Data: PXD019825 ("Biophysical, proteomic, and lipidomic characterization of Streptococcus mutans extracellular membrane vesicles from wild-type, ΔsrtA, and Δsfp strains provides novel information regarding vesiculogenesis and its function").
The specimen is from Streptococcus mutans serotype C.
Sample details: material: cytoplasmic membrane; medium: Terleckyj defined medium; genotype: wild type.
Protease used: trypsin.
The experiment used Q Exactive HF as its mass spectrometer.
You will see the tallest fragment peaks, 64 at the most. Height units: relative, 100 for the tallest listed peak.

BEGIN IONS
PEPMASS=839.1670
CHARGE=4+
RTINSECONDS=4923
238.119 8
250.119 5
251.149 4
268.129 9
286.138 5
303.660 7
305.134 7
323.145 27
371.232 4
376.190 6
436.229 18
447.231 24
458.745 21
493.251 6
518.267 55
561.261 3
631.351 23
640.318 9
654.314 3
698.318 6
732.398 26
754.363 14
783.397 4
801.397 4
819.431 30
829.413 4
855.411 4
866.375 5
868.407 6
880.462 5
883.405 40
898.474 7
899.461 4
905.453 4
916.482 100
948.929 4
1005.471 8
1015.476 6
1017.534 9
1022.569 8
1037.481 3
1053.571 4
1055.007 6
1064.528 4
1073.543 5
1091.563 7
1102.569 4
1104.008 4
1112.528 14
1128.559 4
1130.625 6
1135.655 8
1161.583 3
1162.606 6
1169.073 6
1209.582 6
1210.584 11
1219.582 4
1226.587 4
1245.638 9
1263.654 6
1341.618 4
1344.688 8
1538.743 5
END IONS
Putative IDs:
#1 NAHIGFNEPGTAFSSQTHLVDLTPSTIAANSR	99%
PTMs: none; Elemental formula: C145H225N43O49; Calculated mass: 3352.6436 Da; Mass error: -1.4 ppm; Matched intensity: 79%; Backbone bonds with an ion: 19 of 31; Source protein: Glucosamine-6-phosphate deaminase (nagB, Q8DV70); Location: 128-159; Observed mass: 3352.639 Da; Order taken from the database: N1-H3, P9-G10, T11-H18, N30-R32
Peak identities:
251.149 int. HI
268.129 int. TPS-H2O
286.138 int. TPS
305.134 b3-H2O
323.145 b3
376.190 y3
436.229 b4
447.231 y4
458.745 y9++
493.251 b5
518.267 y5
561.261 b11-NH3++
631.351 y6
640.318 b6
732.398 y7
754.363 b7
819.431 y8
855.411 a8
866.375 b8-NH3
883.405 b8
898.474 y9-H2O
899.461 y9-NH3
905.453 y26+++
916.482 y9
948.929 b18++
1005.471 b19++
1017.534 y10
1037.481 b10
1055.007 b20++
1064.528 y20-NH3++
1104.008 b21-NH3++
1112.528 b21++
1130.625 y11
1169.073 b22++
1210.584 b23-H2O++
1219.582 b23++
1245.638 y12